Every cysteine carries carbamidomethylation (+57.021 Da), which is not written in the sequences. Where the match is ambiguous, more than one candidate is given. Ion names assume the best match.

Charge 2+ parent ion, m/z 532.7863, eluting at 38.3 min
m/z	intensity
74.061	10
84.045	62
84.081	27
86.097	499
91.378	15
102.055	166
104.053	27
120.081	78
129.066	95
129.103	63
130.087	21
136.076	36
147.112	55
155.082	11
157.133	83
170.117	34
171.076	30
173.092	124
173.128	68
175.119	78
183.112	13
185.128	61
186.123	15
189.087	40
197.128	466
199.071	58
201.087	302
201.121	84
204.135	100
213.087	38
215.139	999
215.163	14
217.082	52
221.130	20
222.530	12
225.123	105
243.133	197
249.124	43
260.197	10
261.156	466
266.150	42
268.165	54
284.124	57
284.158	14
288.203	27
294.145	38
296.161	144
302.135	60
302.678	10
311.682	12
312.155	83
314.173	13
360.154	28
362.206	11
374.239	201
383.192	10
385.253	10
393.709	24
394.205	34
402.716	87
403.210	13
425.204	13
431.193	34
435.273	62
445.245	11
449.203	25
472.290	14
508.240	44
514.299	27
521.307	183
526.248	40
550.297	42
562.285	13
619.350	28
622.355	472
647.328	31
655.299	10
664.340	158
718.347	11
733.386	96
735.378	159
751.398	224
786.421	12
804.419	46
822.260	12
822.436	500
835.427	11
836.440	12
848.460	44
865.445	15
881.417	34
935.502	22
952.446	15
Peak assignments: y1 at 147.11; y2 at 204.14; y3 at 261.16; y4 at 374.24; y5 at 521.31; y6 at 622.36; y6^2+ at 311.68; y7 at 751.40; y8 at 822.44; b2 at 243.13; b3 at 314.17; b7 at 804.42; y1-H2O at 129.10; y1-NH3 at 130.09; y2-H2O at 186.12; y6-H2O^2+ at 302.68; y7-H2O at 733.39; y8-H2O^2+ at 402.72; y8-NH3^2+ at 403.21; b2-H2O at 225.12; b3-H2O at 296.16; b4-H2O at 425.20; b5-H2O at 526.25; a1 at 102.06; a2 at 215.14; int. IA-CO at 157.13; int. AE-CO at 173.09; int. IA at 185.13; int. AE at 201.09; int. TF-CO at 221.13; int. TF at 249.12; int. AET-H2O at 284.12; int. AET at 302.14; int. TFL at 362.21; int. AETF at 449.20; imm(T) at 74.06; imm(E-H2O) at 84.05; imm(K-NH3) at 84.08; imm(L/I) at 86.10; imm(F) at 120.08
Top candidate: EIAETFLGGK (prob. 99%)
Share of listed intensity explained: 71% | Bond coverage: 8 of 9 | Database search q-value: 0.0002 | Order not fixed by the main ion series: E1-I2

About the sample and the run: Origin (species): Psylliodes chrysocephalus. Sample conditions: material: whole body, adult females (pool of 4). Cleavage enzyme: trypsin. Tandem mass spectra were obtained on Q Exactive by means of HCD fragmentation.